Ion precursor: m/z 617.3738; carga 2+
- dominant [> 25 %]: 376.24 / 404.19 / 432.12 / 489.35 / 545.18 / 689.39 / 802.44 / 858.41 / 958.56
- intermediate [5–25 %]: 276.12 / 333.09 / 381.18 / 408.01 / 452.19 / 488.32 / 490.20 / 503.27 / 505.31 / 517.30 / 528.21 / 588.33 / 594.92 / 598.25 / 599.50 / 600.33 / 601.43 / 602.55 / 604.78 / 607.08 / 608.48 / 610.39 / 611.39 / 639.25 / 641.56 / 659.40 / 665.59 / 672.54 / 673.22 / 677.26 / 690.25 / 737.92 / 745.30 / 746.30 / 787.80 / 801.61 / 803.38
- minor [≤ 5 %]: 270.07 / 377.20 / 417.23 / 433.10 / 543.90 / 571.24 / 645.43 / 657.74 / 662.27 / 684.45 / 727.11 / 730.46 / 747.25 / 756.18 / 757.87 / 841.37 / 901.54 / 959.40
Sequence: FQGVIAELK[+229.1629] (99%)
Molecular formula: C55[13C]4H97N12[15N]O15
Error: -0.1 ppm
Backbone bonds with an ion: 6 of 8
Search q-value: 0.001
Protein's organism: Homo sapiens
Assigned peaks: 376.24 [y1], 489.35 [y2], 689.39 [y4], 802.44 [y5], 901.54 [y6], 958.56 [y7], 276.12 [b2], 333.09 [b3], 432.12 [b4], 545.18 [b5], 745.30 [b7], 858.41 [b8], 528.21 [b5-NH3], 598.25 [b6-H2O], 841.37 [b8-NH3], 404.19 [a4], 517.30 [a5], 588.33 [a6], 608.48 [precursor-H2O++], 377.20 [y1 iso1], 433.10 [b4 iso1], 490.20 [y2 iso1], 690.25 [y4 iso1], 746.30 [b7 iso1], 803.38 [y5 iso1], 959.40 [y7 iso1]

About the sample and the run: The sample analysed here came from Homo sapiens. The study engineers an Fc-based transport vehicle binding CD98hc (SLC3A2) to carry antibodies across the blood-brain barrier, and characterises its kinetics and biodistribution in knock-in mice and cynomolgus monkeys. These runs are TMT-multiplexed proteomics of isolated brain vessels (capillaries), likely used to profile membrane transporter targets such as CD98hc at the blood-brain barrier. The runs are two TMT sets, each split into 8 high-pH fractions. Enzyme: trypsin. These are CID spectra acquired on Orbitrap Fusion. Fragment masses are of low resolution, good to about 0.5 m/z.